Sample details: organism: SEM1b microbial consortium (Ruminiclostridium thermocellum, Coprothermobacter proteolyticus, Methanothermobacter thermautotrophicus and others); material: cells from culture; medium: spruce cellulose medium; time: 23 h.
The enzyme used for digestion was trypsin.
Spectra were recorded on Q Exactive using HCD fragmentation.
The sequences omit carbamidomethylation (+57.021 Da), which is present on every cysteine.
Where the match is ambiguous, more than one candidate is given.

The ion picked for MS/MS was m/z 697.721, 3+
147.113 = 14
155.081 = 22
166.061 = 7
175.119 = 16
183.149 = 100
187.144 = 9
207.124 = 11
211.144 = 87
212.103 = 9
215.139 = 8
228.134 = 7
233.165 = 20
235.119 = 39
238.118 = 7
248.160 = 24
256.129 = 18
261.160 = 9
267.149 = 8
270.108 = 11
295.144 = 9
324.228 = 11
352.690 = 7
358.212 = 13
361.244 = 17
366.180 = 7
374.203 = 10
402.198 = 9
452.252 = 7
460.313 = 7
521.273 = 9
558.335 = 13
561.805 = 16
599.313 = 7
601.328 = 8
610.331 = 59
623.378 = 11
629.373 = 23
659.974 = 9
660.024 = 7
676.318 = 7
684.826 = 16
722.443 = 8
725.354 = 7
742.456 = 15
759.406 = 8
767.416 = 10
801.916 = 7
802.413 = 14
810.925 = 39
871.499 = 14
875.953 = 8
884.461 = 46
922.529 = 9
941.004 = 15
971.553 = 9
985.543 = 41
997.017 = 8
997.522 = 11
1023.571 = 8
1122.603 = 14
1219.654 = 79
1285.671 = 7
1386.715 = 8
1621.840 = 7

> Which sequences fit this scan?
LPIFSGSGLPHNELAAQIAR
Certainty: confident, 99%

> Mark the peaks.
mz,ion
175.119,y1+
183.149,a2+
207.124,internal-PH-CO
211.144,b2+
233.165,internal-IF-CO
235.119,internal-PH
261.160,internal-IF
324.228,b3+
358.212,internal-PIF
561.805,y10++
601.328,y11-H2O++
610.331,y11++
629.373,y6+
660.024,y19+++
742.456,y7+
759.406,b8+
801.916,y16-H2O++
802.413,y16-NH3++
810.925,y16++
871.499,y8+
875.953,y17-NH3++
884.461,y17++
941.004,y18++
985.543,y9+
1122.603,y10+
1219.654,y11+